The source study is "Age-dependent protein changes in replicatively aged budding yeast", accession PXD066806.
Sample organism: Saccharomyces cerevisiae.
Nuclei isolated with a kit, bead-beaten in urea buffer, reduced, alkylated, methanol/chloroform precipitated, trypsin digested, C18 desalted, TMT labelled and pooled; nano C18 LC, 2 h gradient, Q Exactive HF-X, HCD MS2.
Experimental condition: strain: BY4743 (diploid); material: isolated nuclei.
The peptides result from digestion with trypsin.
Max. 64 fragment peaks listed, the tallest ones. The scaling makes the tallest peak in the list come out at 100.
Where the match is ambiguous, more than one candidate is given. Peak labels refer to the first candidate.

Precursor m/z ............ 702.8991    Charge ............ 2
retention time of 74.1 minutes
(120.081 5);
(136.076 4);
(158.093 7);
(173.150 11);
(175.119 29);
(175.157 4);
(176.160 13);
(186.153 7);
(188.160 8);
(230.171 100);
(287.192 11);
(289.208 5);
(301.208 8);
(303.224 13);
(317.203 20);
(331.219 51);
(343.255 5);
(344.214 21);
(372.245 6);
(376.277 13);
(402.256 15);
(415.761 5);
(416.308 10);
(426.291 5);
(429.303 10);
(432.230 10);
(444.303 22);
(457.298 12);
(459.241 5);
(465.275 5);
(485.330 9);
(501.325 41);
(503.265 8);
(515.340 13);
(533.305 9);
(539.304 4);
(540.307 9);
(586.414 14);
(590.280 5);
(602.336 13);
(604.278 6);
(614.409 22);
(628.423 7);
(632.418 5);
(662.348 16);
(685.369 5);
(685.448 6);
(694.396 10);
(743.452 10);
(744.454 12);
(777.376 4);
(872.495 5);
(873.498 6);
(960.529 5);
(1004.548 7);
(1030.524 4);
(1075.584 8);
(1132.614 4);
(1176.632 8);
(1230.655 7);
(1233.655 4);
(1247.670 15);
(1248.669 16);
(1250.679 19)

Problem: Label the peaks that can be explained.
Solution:
ion	m/z
y(1)-17	158.09
y(1)	175.12
cleaved tag	230.17
a(1)	303.22
b(1)	331.22
b(2)	402.26
b(3)	515.34
y(5)	533.31
b(4)	628.42
y(6)	662.35
b(5)	743.45
y(7)	777.38
b(6)	872.50

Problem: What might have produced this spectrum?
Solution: (tmt)-TALIDESATVR
ID confidence: 0.99
Not ruled out: nothing close

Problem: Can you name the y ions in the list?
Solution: y1, y5, y6 and y7.